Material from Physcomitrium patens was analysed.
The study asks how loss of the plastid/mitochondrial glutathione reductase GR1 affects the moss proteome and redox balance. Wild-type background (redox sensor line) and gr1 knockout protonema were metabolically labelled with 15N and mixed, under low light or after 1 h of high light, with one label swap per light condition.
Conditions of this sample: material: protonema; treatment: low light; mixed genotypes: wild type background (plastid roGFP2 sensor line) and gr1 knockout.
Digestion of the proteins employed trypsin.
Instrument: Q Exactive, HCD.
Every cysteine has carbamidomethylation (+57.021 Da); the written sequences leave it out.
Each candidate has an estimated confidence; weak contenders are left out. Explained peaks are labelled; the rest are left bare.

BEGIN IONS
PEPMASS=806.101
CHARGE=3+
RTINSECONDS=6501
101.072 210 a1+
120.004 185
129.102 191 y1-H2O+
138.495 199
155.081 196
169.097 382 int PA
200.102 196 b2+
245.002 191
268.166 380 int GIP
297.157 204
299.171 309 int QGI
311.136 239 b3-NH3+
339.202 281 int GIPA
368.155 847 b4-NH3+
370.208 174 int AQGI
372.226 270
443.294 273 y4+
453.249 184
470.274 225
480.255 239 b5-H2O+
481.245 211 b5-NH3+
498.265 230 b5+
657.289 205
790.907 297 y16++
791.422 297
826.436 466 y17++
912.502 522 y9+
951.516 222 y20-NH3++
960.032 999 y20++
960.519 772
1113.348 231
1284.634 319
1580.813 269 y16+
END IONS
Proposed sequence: QAQGIPAVAPAQAAETPVSDAPAKK
Confidence in the match: high, 90%
Other candidates: none in contention
Modifications: none | Theoretical neutral mass: 2415.2758 Da | Cleavages seen: 6 of 24 | Observed mass: 2415.281 Da